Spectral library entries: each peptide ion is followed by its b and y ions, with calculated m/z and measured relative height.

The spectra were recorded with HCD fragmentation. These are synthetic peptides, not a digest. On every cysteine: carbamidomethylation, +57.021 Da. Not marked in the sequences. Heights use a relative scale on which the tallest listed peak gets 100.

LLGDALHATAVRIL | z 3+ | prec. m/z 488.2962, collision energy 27
618.8566/100.0 y12++
675.3986/33.6 y13++
440.7718/10.9 y8++
743.4774/9.6 y7
227.1754/9.2 b2
672.4403/6.9 y6
609.8513/5.7 b12++
532.8324/5.6 y10++
880.5363/5.3 y8
590.3458/2.6 y11++
571.3926/2.4 y5
401.2871/1.5 y3
500.3555/1.1 y4
666.3933/1.0 b13++
245.1860/0.7 y2
284.1969/0.5 b3
470.2609/0.5 b5
993.6204/0.4 y9
360.7056/0.2 b7++
399.2238/0.2 b4
1064.6575/0.1 y10
132.1019/0.1 y1

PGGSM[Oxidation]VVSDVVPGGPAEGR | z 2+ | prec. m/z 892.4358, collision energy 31
740.3686/100.0 y8
1140.5643/39.2 y12
1141.5558/23.4 b12
1239.6328/22.8 y13
545.2388/19.8 b6
644.3073/19.5 b7
839.4370/18.1 y9
938.5054/14.5 y10
1044.5031/13.6 b11
446.1704/11.9 b5
1053.5323/11.0 y11
846.3662/10.7 b9
945.4346/10.3 b10
232.1404/8.5 y2
1338.7012/6.8 y14
299.1350/5.3 b4
643.3158/5.1 y7
212.1030/4.4 b3
529.2729/4.4 y5
731.3392/3.8 b8
586.2944/3.3 y6
843.9094/2.8 y18++
155.0815/2.7 b2
175.1190/2.6 y1
1485.7366/2.2 y15
361.1830/1.3 y3

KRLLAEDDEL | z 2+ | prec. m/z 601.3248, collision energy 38
941.5051/100.0 b8
826.4781/41.9 b7
711.4512/31.6 b6
132.1019/30.0 y1
471.2562/28.2 b8++
1070.5476/28.1 b9
582.4086/23.2 b5
511.3715/22.5 b4
413.7427/13.1 b7++
285.2033/10.4 b2
398.2874/6.4 b3
356.2292/5.7 b6++
535.7775/3.7 b9++
291.7079/2.8 b5++
1073.5474/1.9 y9
261.1445/1.7 y2

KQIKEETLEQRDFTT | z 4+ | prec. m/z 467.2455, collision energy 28
120.0655/100.0 y1
500.2668/64.2 b12+++
549.2897/23.9 b13+++
823.4308/21.1 b13++
461.9245/18.2 b11+++
749.8966/17.7 b12++
582.9722/12.3 b14+++
429.2400/9.4 b7++
550.3033/9.2 b9++
370.2449/8.9 b3
485.7820/6.5 b8++
221.1132/5.8 y2
378.7162/4.9 b6++
314.1949/2.7 b5++
857.4727/2.6 b7
756.4250/2.3 b6
257.1608/2.0 b2